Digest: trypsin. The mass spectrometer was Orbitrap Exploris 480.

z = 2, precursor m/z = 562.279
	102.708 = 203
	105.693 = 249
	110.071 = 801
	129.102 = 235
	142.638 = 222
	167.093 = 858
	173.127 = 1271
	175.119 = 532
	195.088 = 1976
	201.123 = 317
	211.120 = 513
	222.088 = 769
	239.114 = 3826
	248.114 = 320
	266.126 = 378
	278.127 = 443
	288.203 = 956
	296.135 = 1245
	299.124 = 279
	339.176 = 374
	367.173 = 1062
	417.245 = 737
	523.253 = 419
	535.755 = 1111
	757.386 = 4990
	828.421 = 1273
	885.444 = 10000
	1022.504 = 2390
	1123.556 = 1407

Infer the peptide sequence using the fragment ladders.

The precursor m/z of 562.279 at charge 2+ translates to a neutral mass of 1122.543 Da.

With water plus a proton (19.018) as the starting point, the y ladder from the C-terminus reads:
y1 175.119: +156.101 = R
y2 288.203: +113.084 = L/I
y3 417.245: +129.042 = E
y 757.386: +340.141 = an unread stretch
y 828.421: +71.035 = A
y 885.444: +57.023 = G
y 1022.504: +137.060 = H
From the last y ion to the intact peptide (MH+): 101.05 = T

From a start of one proton (1.007), the b ions read from the N-terminal end:
b2 239.114: +238.107 = a gap, perhaps H + T
b3 296.135: +57.021 = G
b4 367.173: +71.038 = A

Combined: THGA[340.141]ELR. These steps give only the mass of each gap. L stands for leucine or isoleucine, which have the same mass.

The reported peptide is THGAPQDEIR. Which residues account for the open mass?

PQD accounts for the 340.141 gap (calc. 340.138).
The peptide's calculated mass is 1122.542 Da.

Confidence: secure
Identified fragments:
110.071  H immonium
167.093  int. HG-CO
175.119  y1
195.088  int. HG
211.120  a2
239.114  b2
266.126  int. HGA
278.127  b3-H2O
288.203  y2
296.135  b3
339.176  a4
367.173  b4
417.245  y3
757.386  y6
828.421  y7
885.444  y8
1022.504  y9
1123.556  p